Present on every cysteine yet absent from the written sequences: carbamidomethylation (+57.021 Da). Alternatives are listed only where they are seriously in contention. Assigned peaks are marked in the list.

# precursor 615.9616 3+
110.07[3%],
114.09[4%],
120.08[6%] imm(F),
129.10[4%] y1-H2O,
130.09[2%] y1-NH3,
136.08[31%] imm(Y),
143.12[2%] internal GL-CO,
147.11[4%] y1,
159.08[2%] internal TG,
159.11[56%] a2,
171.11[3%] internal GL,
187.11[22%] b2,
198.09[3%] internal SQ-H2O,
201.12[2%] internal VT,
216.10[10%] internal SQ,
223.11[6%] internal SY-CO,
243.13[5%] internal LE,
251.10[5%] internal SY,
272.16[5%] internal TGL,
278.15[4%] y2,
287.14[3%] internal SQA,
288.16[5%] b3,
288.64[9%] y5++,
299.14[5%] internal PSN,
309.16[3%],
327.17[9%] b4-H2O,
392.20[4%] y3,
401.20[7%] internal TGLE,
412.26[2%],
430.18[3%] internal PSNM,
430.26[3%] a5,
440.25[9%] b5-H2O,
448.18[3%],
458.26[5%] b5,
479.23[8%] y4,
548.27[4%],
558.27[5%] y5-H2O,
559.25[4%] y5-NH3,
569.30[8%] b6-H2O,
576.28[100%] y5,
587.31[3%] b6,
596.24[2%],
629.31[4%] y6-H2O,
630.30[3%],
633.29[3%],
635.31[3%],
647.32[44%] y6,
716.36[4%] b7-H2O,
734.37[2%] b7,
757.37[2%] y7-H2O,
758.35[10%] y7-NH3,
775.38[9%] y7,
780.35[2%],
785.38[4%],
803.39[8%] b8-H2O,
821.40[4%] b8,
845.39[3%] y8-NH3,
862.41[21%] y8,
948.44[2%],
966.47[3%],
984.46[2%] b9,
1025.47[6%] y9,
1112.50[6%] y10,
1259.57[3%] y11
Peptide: SVTGLEFSYSQAPSNMK 0.99
Modifications: none
Molecular formula: C80H124N20O28S
Precursor error: +0.8 ppm
Intensity explained: 92%
Source protein: Solute carrier family 15 member 1 (SLC15A1, P46059)
Residues: 599-615
Species: Homo sapiens
Order not shown by the fragments: S1-V2, G4-L5

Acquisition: Origin (species): Homo sapiens. Tandem mass spectra were obtained by HCD.